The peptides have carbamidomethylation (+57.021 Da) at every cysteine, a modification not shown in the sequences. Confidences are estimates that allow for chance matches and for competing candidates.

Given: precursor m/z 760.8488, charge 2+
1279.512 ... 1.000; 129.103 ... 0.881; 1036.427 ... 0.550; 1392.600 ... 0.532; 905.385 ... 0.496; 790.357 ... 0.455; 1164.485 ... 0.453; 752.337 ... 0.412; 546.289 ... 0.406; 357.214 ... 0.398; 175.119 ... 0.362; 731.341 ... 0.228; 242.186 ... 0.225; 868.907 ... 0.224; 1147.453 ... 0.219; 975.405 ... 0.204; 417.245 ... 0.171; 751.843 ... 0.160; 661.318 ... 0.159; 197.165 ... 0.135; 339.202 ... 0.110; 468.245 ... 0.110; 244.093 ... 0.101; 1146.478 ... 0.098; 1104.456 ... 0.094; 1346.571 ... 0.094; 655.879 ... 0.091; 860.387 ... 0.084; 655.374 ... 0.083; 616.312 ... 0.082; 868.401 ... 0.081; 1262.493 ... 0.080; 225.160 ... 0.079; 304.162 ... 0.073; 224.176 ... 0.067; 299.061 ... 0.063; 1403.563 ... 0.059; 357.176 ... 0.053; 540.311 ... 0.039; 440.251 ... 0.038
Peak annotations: y1 175.119; y2 304.162; y3 417.245; y4 546.289; y5 661.318; y6 790.357; y7 905.385; y8 1036.427; y9 1164.485; y10 1279.512; y11 1392.600; b2 242.186; b3 357.214; b5 616.312; b6 731.341; b7 860.387; b8 975.405; b9 1104.456; b11 1346.571; y9-H2O 1146.478; y9-NH3 1147.453; y10-NH3 1262.493; b2-H2O 224.176; b2-NH3 225.160; b3-H2O 339.202; b4-NH3 468.245; precursor-H2O++ 751.843; precursor-NH3++ 752.337; internal DQ 244.093; internal LDQ 357.176
Hits:
- KLDQMDEDELER - 0.99
Calculated mass: 1519.6824 Da | Error: +0.4 ppm | Protein: Thioredoxin domain-containing protein 9 (TXNDC9, O14530) | Location: 35-46 | Taxon: Homo sapiens | Measured neutral mass: 1519.683 Da | Residues the ladder does not order: none

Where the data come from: Sample organism: Homo sapiens. Fragmented by HCD.